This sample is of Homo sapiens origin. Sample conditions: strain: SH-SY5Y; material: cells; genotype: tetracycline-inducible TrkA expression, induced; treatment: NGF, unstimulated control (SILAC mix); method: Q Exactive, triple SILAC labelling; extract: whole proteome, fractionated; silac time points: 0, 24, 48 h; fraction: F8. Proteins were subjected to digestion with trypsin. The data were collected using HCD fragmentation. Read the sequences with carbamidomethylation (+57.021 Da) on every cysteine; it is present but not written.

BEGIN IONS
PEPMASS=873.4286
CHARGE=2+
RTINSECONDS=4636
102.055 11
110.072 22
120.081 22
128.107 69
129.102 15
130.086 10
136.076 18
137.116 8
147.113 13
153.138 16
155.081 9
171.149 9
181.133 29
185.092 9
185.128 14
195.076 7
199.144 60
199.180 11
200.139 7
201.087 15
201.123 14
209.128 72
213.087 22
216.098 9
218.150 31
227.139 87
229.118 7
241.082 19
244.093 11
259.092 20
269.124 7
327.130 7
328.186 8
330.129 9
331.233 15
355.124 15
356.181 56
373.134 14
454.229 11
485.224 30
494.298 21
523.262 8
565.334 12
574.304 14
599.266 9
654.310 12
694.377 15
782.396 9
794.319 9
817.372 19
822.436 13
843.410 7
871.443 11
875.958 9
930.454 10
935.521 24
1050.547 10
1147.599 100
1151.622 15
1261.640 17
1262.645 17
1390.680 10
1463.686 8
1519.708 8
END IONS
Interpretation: (+42.01)-LAEENPDLQEAYIAK (confidence 90%)
PTMs: acetylation on the N-terminus; Calculated mass: 1744.8519 Da; Error: -5.3 ppm; Matched intensity: 80%; Backbone bonds with an ion: 13 of 14; Organism: Homo sapiens; Measured neutral mass: 1744.843 Da
Labelled peaks: 1147.599 y10 | 227.139 b2 | 209.128 b2-H2O | 128.107 a1 | 199.144 a2 | 356.181 b3 | 218.150 y2 | 485.224 b4 | 935.521 y8 | 213.087 internal-PD | 494.298 y4 | 259.092 internal-EE | 241.082 internal-EE-H2O | 136.076 Y immonium | 1262.645 y11 isotope | 1261.640 y11 | 355.124 internal-EEN-H2O | 694.377 y6 | 331.233 y3 | 129.102 y1-H2O | 201.087 internal-AE | 574.304 y10^2+ | 201.123 y2-NH3 | 373.134 internal-EEN | 185.128 internal-IA | 822.436 y7 | 147.113 y1 | 565.334 y5 | 654.310 internal-PDLQEA | 244.093 internal-EN | 454.229 internal-PDLQ | 102.055 E immonium | 1050.547 y9 | 130.086 y1-NH3 | 1390.680 y12 | 599.266 b5 | 794.319 b7-NH3 | 216.098 internal-EN-CO | 185.092 internal-PD-CO | 330.129 internal-AEE | 328.186 a3 | 229.118 internal-DL | 200.139 y2-H2O | 327.130 internal-NPD